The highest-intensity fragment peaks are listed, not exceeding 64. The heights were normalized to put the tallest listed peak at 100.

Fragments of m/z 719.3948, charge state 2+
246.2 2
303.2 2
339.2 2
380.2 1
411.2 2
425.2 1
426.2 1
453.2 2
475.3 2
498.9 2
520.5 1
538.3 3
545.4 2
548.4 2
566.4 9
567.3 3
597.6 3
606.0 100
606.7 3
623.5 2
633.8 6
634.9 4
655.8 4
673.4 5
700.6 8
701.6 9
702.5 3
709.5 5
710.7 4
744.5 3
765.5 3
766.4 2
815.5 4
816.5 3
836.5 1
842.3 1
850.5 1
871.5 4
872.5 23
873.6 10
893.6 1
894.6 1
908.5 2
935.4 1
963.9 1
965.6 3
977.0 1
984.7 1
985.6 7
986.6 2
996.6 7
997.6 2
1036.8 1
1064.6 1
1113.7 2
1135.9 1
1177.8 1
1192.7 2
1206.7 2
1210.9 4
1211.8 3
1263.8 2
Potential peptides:
#1 AGVPQLGAAQE(cam)LAR (0.70)
Measured neutral mass: 1436.775 Da
Fragment matches:
| m/z | ion |
|---|---|
| 606.0 | y11(2+) |
| 872.5 | y8 |
| 873.6 | y8 iso1 |
| 566.4 | b6 |
| 985.6 | y9 |
| 673.4 | y5 |
| 815.5 | y7 |
| 744.5 | y6 |
| 538.3 | a6 |
| 765.5 | b9 |
| 567.3 | b6 iso1 |
| 816.5 | y7 iso1 |
| 623.5 | b7 |
| 986.6 | y9 iso1 |
| 453.2 | b5 |
| 246.2 | y2 |
| 545.4 | y4 |

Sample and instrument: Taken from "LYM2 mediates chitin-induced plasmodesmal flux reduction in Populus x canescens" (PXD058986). This one is from Populus tremula x Populus alba. The study asks whether poplar LYM2 paralogs and PcLYM2-2 splice variants are made as proteins and bind chitin. Leaf protein extracts of soil-grown grey poplar were enriched on chitin magnetic beads, and the pull-downs were separated by SDS-PAGE, digested in-gel and analysed by LC-MS/MS; there is no control group. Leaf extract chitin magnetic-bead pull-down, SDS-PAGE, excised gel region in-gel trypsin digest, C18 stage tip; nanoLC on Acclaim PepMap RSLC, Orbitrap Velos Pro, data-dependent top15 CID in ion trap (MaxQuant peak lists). The sample: strain: INRA 717-1B4; material: leaf; extract: chitin bead affinity pull-down, SDS-PAGE gel slice in-gel tryptic digest. Protein digestion was performed with trypsin. The spectra were recorded on LTQ Orbitrap Velos. The fragment scans are low resolution (about ±0.5 m/z).